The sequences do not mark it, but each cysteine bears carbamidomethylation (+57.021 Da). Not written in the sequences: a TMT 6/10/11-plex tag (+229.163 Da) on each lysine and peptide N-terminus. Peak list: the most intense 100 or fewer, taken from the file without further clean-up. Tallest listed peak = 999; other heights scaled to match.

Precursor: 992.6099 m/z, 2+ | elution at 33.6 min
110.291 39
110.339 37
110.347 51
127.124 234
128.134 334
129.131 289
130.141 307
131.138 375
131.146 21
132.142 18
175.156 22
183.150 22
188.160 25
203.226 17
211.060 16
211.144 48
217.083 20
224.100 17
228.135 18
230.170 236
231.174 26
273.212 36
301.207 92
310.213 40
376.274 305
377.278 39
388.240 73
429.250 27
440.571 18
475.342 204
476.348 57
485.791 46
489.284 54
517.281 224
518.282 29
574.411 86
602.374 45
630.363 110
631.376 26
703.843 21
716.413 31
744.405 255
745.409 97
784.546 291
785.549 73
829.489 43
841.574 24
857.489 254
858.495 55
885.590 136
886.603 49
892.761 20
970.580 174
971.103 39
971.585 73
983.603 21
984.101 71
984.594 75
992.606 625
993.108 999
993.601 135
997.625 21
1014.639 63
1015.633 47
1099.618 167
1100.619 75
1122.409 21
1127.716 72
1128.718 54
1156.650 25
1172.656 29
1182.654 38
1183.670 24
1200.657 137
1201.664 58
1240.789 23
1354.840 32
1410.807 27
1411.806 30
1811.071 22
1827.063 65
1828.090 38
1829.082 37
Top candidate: ASELNLLETPLVVK (99%)
Chemical formula: C85[13C]8H160N18[15N]2O26; Precursor mass error: +1.5 ppm; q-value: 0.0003; Protein: AT-hook containing transcription factor 1 (AHCTF1, A0A8V0Y5R2); Organism: Gallus gallus
What each peak is: 376.274 y1 | 475.342 y2 | 574.411 y3 | 784.546 y5 | 885.590 y6 | 1014.639 y7 | 1127.716 y8 | 1240.789 y9 | 1354.840 y10 | 301.207 b1 | 388.240 b2 | 517.281 b3 | 630.363 b4 | 744.405 b5 | 857.489 b6 | 970.580 b7 | 1099.618 b8 | 1200.657 b9 | 1410.807 b11 | 997.625 y7-NH3 | 1182.654 b9-H2O | 273.212 a1 | 489.284 a3 | 716.413 a5 | 829.489 a6 | 983.603 parent-H2O++ | 984.101 parent-NH3++ | 992.606 parent++ | 183.150 int. PL-CO | 211.144 int. PL | 217.083 int. SE | 228.135 int. LN | 310.213 int. PLV | 230.170 intact tag | 127.124 reporter | 128.134 reporter | 129.131 reporter | 130.141 reporter | 131.138 reporter | 131.146 reporter | 132.142 reporter isotope | 231.174 intact tag isotope | 377.278 y1 isotope | 476.348 y2 isotope | 518.282 b3 isotope | 745.409 b5 isotope | 785.549 y5 isotope | 858.495 b6 isotope | 971.585 b7 isotope | 984.594 parent-NH3++ isotope | 993.108 parent++ isotope | 993.601 parent++ 2nd isotope | 1100.619 b8 isotope | 1128.718 y8 isotope | 1201.664 b9 isotope | 1411.806 b11 isotope

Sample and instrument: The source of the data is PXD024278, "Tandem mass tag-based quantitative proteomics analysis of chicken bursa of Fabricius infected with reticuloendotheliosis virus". Species sampled: Gallus gallus. Sample conditions: strain: specific-pathogen-free chicken; material: bursa of Fabricius; fraction: 5. The protease here was trypsin. Note that the data were acquired on Q Exactive Plus with HCD fragmentation.